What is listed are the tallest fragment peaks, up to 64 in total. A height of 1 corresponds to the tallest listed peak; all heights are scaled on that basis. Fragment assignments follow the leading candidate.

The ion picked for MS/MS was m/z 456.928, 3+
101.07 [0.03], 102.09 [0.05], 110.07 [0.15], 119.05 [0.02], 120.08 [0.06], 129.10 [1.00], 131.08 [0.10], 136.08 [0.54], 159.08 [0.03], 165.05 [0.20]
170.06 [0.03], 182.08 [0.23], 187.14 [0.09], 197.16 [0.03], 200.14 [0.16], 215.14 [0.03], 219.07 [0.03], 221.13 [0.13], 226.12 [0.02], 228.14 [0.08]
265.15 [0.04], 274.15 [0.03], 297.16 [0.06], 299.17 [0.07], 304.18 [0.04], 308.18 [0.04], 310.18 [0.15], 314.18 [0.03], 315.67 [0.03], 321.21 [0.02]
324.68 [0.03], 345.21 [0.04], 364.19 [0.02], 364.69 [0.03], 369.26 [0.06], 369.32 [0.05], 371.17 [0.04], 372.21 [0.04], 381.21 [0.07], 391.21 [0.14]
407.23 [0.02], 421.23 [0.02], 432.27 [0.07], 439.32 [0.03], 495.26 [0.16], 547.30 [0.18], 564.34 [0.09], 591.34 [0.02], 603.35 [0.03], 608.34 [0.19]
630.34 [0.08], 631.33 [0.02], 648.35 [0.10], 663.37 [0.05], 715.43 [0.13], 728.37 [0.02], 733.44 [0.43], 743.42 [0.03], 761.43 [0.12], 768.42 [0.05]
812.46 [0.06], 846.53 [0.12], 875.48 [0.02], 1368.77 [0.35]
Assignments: 120.08 is imm(F); 136.08 is imm(Y); 182.08 is y1; 265.15 is b4-18(2+); 274.15 is b4(2+); 299.17 is internal INA; 304.18 is b2; 310.18 is y2; 314.18 is internal NAK; 315.67 is b5-18(2+); 324.68 is b5(2+); 364.19 is y3-17; 372.21 is b6-18(2+); 381.21 is y3; 432.27 is b3; 495.26 is y4; 547.30 is b4; 608.34 is y5; 630.34 is b5-18; 648.35 is b5; 733.44 is a6; 743.42 is b6-18; 761.43 is b6; 1368.77 is parent
Peptide: RFKDTIINAKY
ID confidence: 99%
Mods: none | Chemical formula: C63H101N17O17 | Share of listed intensity explained: 48% | Precursor neutral mass: 1367.762 Da | Order not shown by the fragments: R1-F2

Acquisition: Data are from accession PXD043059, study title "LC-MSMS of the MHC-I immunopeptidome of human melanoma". This sample is of Homo sapiens origin. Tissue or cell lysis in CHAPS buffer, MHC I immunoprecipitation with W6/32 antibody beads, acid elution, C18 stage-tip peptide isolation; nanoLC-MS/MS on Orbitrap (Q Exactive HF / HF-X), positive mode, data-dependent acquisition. Conditions of this sample: extract: MHC class I immunoprecipitated peptides. No protease step here; the peptides were measured undigested.